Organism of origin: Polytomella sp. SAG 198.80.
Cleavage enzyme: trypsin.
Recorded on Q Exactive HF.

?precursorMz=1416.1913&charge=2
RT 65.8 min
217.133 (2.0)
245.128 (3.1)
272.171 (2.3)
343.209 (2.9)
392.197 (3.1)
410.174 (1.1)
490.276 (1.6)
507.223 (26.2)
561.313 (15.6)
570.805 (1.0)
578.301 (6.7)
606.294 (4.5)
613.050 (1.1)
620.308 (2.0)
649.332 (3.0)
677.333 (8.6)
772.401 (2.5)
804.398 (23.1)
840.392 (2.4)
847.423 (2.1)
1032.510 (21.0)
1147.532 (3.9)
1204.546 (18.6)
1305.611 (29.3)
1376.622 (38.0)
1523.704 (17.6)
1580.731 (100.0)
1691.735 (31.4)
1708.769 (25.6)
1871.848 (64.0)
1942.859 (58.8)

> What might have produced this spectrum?
GLLPFFDVAYQGFATGDLDQDAFAPR
Reliability: near certain
Next best: none in contention

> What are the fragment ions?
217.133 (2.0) int. PF-CO
245.128 (3.1) int. PF
272.171 (2.3) y2
343.209 (2.9) y3
392.197 (3.1) int. PFF
410.174 (1.1) ?
490.276 (1.6) y4
507.223 (26.2) int. PFFD
561.313 (15.6) y5
570.805 (1.0) ?
578.301 (6.7) ?
606.294 (4.5) int. PFFDV
613.050 (1.1) ?
620.308 (2.0) ?
649.332 (3.0) ?
677.333 (8.6) ?
772.401 (2.5) b7-H2O
804.398 (23.1) y7
840.392 (2.4) ?
847.423 (2.1) ?
1032.510 (21.0) y9
1147.532 (3.9) y10
1204.546 (18.6) y11
1305.611 (29.3) y12
1376.622 (38.0) y13
1523.704 (17.6) y14
1580.731 (100.0) y15
1691.735 (31.4) ?
1708.769 (25.6) y16
1871.848 (64.0) y17
1942.859 (58.8) ?

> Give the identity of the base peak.
Assignment for m/z 1580.731: y15, i.e. the last 15 residues (GFATGDLDQDAFAPR), charge 1+.